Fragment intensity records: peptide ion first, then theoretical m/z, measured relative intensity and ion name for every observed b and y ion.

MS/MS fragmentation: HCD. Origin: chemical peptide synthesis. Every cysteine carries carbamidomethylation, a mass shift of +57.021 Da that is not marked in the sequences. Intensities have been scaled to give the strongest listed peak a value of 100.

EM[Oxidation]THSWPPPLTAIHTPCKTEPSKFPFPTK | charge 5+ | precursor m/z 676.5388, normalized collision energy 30
147.113 | 10.71 = y(1)
277.085 | 1.51 = b(2)
345.213 | 24.57 = y(3)
394.655 | 5.58 = b(6) 2+
443.182 | 23.34 = b(7) 2+
491.708 | 4.83 = b(8) 2+
515.192 | 3.64 = b(4)
524.795 | 11.71 = y(9) 2+
555.289 | 5.33 = y(14) 3+
589.334 | 16.33 = y(5)
602.224 | 7.64 = b(5)
634.657 | 4.58 = y(16) 3+
639.840 | 4.57 = y(11) 2+
672.352 | 5.02 = y(17) 3+
696.031 | 2.53 = y(18) 3+
729.714 | 13.21 = y(19) 3+
736.403 | 11.27 = y(6)
767.408 | 10.78 = y(20) 3+
783.903 | 3.11 = y(13) 2+
788.303 | 24.78 = b(6)
799.759 | 60.06 = y(21) 3+
832.110 | 66.99 = y(22) 3+
832.429 | 100.00 = y(14) 2+
864.461 | 10.20 = y(23) 3+
882.953 | 11.10 = y(15) 2+
951.483 | 14.37 = y(16) 2+
1008.025 | 4.41 = y(17) 2+
1043.543 | 3.77 = y(18) 2+
1048.583 | 20.18 = y(9)
1094.067 | 8.92 = y(19) 2+
1150.609 | 4.32 = y(20) 2+
1177.625 | 3.68 = y(10)
1199.135 | 2.99 = y(21) 2+
1278.673 | 4.75 = y(11)

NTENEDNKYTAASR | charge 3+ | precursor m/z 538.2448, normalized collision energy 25
175.119 | 0.65 = y(1)
216.098 | 22.68 = b(2)
253.140 | 2.14 = y(5) 2+
262.151 | 3.14 = y(2)
333.188 | 8.89 = y(3)
334.672 | 2.17 = y(6) 2+
345.140 | 2.66 = b(3)
398.719 | 2.45 = y(7) 2+
404.225 | 22.69 = y(4)
455.741 | 18.14 = y(8) 2+
505.273 | 29.30 = y(5)
513.254 | 9.31 = y(9) 2+
577.775 | 10.79 = y(10) 2+
588.226 | 2.71 = b(5)
634.797 | 52.20 = y(11) 2+
668.336 | 18.20 = y(6)
699.318 | 100.00 = y(12) 2+
749.842 | 24.17 = y(13) 2+
796.431 | 1.06 = y(7)
945.391 | 2.06 = b(8)

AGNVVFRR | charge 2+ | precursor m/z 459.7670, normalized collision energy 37
129.066 | 25.24 = b(2)
175.119 | 100.00 = y(1)
243.109 | 64.99 = b(3)
289.182 | 9.06 = y(4) 2+
331.220 | 3.94 = y(2)
338.716 | 12.74 = y(5) 2+
342.177 | 18.90 = b(4)
395.738 | 12.74 = y(6) 2+
424.248 | 19.58 = y(7) 2+
441.246 | 4.05 = b(5)
478.288 | 12.93 = y(3)
577.357 | 18.99 = y(4)
676.425 | 4.61 = y(5)
744.415 | 5.09 = b(7)

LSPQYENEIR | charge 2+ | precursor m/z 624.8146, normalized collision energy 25
175.119 | 0.74 = y(1)
201.123 | 2.77 = b(2)
288.203 | 1.80 = y(2)
298.176 | 0.04 = b(3)
412.201 | 0.07 = y(6) 2+
417.246 | 0.25 = y(3)
426.235 | 0.36 = b(4)
476.230 | 0.64 = y(7) 2+
524.757 | 100.00 = y(8) 2+
531.289 | 1.24 = y(4)
568.273 | 5.43 = y(9) 2+
589.298 | 0.27 = b(5)
660.331 | 2.01 = y(5)
718.341 | 0.10 = b(6)
823.394 | 6.62 = y(6)
832.384 | 0.04 = b(7)
951.453 | 1.71 = y(7)
961.426 | 0.12 = b(8)
1048.506 | 4.63 = y(8)
1074.510 | 0.03 = b(9)
1135.538 | 0.37 = y(9)

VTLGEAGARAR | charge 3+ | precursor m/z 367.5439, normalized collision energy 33
175.119 | 11.30 = y(1)
201.123 | 14.83 = b(2)
237.151 | 0.43 = y(4) 2+
246.156 | 4.95 = y(2)
265.662 | 3.54 = y(5) 2+
301.180 | 36.55 = y(6) 2+
365.701 | 6.63 = y(7) 2+
394.212 | 75.39 = y(8) 2+
450.754 | 100.00 = y(9) 2+
473.294 | 1.23 = y(4)
501.278 | 64.21 = y(10) 2+
530.316 | 6.08 = y(5)
601.353 | 8.49 = y(6)
730.395 | 2.45 = y(7)
787.417 | 15.33 = y(8)

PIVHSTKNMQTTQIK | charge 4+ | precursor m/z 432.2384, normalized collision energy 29
147.113 | 60.99 = y(1)
211.144 | 21.83 = b(2)
224.139 | 51.90 = b(4) 2+
260.197 | 21.45 = y(2)
267.655 | 7.57 = b(5) 2+
295.679 | 5.42 = y(5) 2+
310.213 | 11.03 = b(3)
336.848 | 6.19 = b(9) 3+
379.534 | 13.42 = b(10) 3+
382.227 | 6.09 = b(7) 2+
388.255 | 9.81 = y(3)
398.217 | 6.93 = y(10) 3+
413.217 | 18.47 = b(11) 3+
425.229 | 9.21 = y(7) 2+
439.248 | 20.69 = b(8) 2+
447.271 | 14.03 = b(4)
472.914 | 37.30 = y(12) 3+
489.303 | 48.75 = y(4)
504.768 | 19.34 = b(9) 2+
505.936 | 25.83 = y(13) 3+
543.631 | 33.42 = y(14) 3+
546.298 | 22.92 = y(9) 2+
568.798 | 13.71 = b(10) 2+
590.351 | 100.00 = y(5)
596.821 | 16.31 = y(10) 2+
619.322 | 13.70 = b(11) 2+
640.337 | 60.89 = y(11) 2+
708.867 | 16.88 = y(12) 2+
718.409 | 16.80 = y(6)

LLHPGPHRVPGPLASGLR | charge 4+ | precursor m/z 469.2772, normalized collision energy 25
175.119 | 8.15 = y(1)
227.175 | 6.88 = b(2)
252.150 | 3.86 = y(5) 2+
288.203 | 3.78 = y(2)
345.224 | 11.62 = y(3)
357.219 | 4.17 = y(7) 2+
364.234 | 12.52 = b(3)
387.893 | 8.61 = b(11) 3+
420.244 | 8.51 = b(12) 3+
420.583 | 5.40 = y(12) 3+
432.257 | 49.19 = y(4)
457.938 | 20.28 = b(13) 3+
481.617 | 13.68 = b(14) 3+
503.294 | 52.00 = y(5)
504.292 | 53.91 = y(15) 3+
504.299 | 53.91 = b(9) 2+
549.978 | 38.79 = y(16) 3+
581.336 | 100.00 = b(11) 2+
587.673 | 5.79 = y(17) 3+
616.378 | 13.26 = y(6)
686.404 | 23.13 = b(13) 2+
707.407 | 5.87 = y(14) 2+
721.923 | 8.47 = b(14) 2+
755.934 | 8.44 = y(15) 2+

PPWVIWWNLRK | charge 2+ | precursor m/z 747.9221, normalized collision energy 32
147.113 | 8.25 = y(1)
195.113 | 26.27 = b(2)
303.214 | 5.77 = y(2)
381.192 | 43.77 = b(3)
416.298 | 5.85 = y(3)
480.261 | 57.81 = b(4)
508.295 | 5.91 = y(7) 2+
530.341 | 17.09 = y(4)
557.830 | 4.79 = y(8) 2+
593.345 | 29.20 = b(5)
650.869 | 18.21 = y(9) 2+
674.869 | 10.72 = b(10) 2+
699.396 | 100.00 = y(10) 2+
716.420 | 42.33 = y(5)
779.424 | 8.59 = b(6)
902.500 | 96.88 = y(6)
965.503 | 6.11 = b(7)
1015.584 | 98.83 = y(7)
1079.546 | 4.59 = b(8)
1114.652 | 74.12 = y(8)
1300.731 | 45.85 = y(9)
1397.784 | 34.86 = y(10)

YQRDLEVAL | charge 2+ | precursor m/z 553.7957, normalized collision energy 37
132.102 | 24.73 = y(1)
203.139 | 18.74 = y(2)
282.132 | 1.93 = b(4) 2+
292.129 | 2.66 = b(2)
302.207 | 0.39 = y(3)
338.674 | 1.02 = b(5) 2+
403.196 | 3.16 = b(6) 2+
448.230 | 2.55 = b(3)
452.730 | 0.33 = b(7) 2+
563.257 | 10.57 = b(4)
676.341 | 10.41 = b(5)
805.384 | 100.00 = b(6)
815.462 | 1.65 = y(7)
904.452 | 17.33 = b(7)
943.521 | 0.63 = y(8)
975.489 | 7.38 = b(8)

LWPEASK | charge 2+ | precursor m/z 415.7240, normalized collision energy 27
147.113 | 4.08 = y(1)
234.145 | 2.79 = y(2)
266.142 | 8.72 = y(5) 2+
300.171 | 18.92 = b(2)
305.182 | 11.25 = y(3)
359.182 | 1.17 = y(6) 2+
434.225 | 3.30 = y(4)
531.277 | 100.00 = y(5)
717.357 | 4.39 = y(6)

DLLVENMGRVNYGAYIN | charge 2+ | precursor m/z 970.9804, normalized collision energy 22
133.061 | 7.53 = y(1)
229.118 | 9.78 = b(2)
246.145 | 38.57 = y(2)
342.202 | 21.04 = b(3)
409.208 | 34.47 = y(3)
441.271 | 12.88 = b(4)
480.245 | 4.18 = y(4)
537.267 | 14.61 = y(5)
570.313 | 4.62 = b(5)
621.319 | 4.44 = b(11) 2+
684.356 | 3.04 = b(6)
700.330 | 13.35 = y(6)
702.851 | 13.61 = b(12) 2+
731.361 | 33.59 = b(13) 2+
766.880 | 100.00 = b(14) 2+
800.383 | 3.63 = y(14) 2+
814.373 | 13.66 = y(7)
815.397 | 8.48 = b(7)
848.412 | 68.80 = b(15) 2+
856.925 | 3.61 = y(15) 2+
904.954 | 20.87 = b(16) 2+
913.441 | 5.00 = y(8)
1028.519 | 10.94 = b(9)
1069.542 | 1.40 = y(9)
1126.564 | 9.85 = y(10)
1127.588 | 24.87 = b(10)
1241.631 | 15.86 = b(11)
1257.604 | 3.24 = y(11)
1371.647 | 3.81 = y(12)
1404.694 | 12.67 = b(12)
1461.715 | 2.74 = b(13)
1500.690 | 1.86 = y(13)
1532.753 | 10.28 = b(14)

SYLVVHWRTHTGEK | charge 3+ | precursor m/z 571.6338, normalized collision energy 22
147.113 | 2.56 = y(1)
251.103 | 32.30 = b(2)
276.155 | 0.52 = y(2)
333.177 | 0.64 = y(3)
364.187 | 14.16 = b(3)
414.720 | 0.93 = y(7) 2+
434.225 | 0.84 = y(4)
463.255 | 5.14 = b(4)
507.759 | 5.79 = y(8) 2+
521.285 | 0.80 = b(8) 2+
562.324 | 2.87 = b(5)
576.289 | 13.84 = y(9) 2+
625.823 | 31.76 = y(10) 2+
675.357 | 54.49 = y(11) 2+
699.382 | 1.96 = b(6)
731.899 | 100.00 = y(12) 2+
783.894 | 3.85 = b(13) 2+
813.431 | 2.59 = y(13) 2+
1014.512 | 0.96 = y(8)
1151.570 | 0.45 = y(9)

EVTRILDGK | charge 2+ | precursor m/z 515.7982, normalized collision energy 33
147.113 | 41.19 = y(1)
204.134 | 100.00 = y(2)
229.118 | 6.56 = b(2)
319.161 | 57.08 = y(3)
401.743 | 5.15 = y(7) 2+
414.235 | 4.70 = b(7) 2+
432.245 | 10.57 = y(4)
486.267 | 24.26 = b(4)
545.329 | 3.62 = y(5)
599.351 | 33.08 = b(5)
701.430 | 6.36 = y(6)
712.435 | 44.60 = b(6)
802.478 | 36.06 = y(7)
827.462 | 83.64 = b(7)
884.484 | 26.46 = b(8)
901.547 | 7.88 = y(8)

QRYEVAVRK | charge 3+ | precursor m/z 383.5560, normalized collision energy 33
147.113 | 20.92 = y(1)
237.163 | 8.83 = y(4) 2+
285.167 | 7.91 = b(2)
303.214 | 9.75 = y(2)
402.282 | 32.79 = y(3)
448.230 | 9.61 = b(3)
473.319 | 100.00 = y(4)
510.801 | 7.78 = y(8) 2+
572.388 | 21.64 = y(5)
577.273 | 62.21 = b(4)
676.341 | 8.29 = b(5)
864.494 | 6.51 = y(7)